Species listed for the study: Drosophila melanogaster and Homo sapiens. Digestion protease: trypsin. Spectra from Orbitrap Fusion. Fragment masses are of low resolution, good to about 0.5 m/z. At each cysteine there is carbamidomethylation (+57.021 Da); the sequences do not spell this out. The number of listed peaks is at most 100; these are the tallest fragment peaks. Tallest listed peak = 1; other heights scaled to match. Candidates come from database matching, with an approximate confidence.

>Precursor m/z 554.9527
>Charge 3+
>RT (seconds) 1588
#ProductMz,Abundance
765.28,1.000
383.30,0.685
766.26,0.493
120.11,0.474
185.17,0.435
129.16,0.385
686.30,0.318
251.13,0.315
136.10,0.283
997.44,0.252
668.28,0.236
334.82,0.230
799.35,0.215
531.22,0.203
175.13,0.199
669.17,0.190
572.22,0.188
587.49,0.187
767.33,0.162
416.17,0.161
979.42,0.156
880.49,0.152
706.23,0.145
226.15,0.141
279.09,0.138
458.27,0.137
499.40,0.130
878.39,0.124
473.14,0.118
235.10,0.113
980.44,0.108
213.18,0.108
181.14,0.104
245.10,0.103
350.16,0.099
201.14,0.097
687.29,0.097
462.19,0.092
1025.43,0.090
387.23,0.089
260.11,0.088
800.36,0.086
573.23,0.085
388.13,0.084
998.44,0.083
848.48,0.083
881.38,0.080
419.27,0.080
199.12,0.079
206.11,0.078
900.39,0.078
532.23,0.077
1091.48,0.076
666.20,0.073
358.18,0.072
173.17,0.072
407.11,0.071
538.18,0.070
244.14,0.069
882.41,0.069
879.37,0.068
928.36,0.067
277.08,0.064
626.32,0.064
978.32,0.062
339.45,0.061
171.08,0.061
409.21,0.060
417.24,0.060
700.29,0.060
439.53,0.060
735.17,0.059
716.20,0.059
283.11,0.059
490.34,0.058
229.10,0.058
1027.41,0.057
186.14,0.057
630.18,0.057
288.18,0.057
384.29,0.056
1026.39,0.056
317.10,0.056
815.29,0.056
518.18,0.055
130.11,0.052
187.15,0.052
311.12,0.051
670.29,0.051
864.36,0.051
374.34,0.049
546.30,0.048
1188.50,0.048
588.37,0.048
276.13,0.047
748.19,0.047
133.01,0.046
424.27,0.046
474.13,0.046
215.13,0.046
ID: MFAGMQPTLNNAVLR, 99%
Modified residues: none; Theoretical neutral mass: 1661.8382 Da; Matched intensity: 31%; Backbone bonds with an ion: 13 of 14; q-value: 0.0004; Protein's organism: Drosophila melanogaster; Observed mass: 1661.836 Da; Order not shown by the fragments: M1-F2
Fragment ions: 175.13 [y1] | 288.18 [y2] | 387.23 [y3] | 458.27 [y4] | 572.22 [y5] | 686.30 [y6] | 799.35 [y7] | 900.39 [y8] | 997.44 [y9] | 499.40 [y9++] | 279.09 [b2] | 350.16 [b3] | 407.11 [b4] | 538.18 [b5] | 666.20 [b6] | 864.36 [b8] | 1091.48 [b10] | 546.30 [b10++] | 668.28 [y6-H2O] | 979.42 [y9-H2O] | 251.13 [a2] | 120.11 [immonium F] | 573.23 [y5 M+1] | 687.29 [y6 M+1] | 800.36 [y7 M+1] | 980.44 [y9-H2O M+1] | 998.44 [y9 M+1]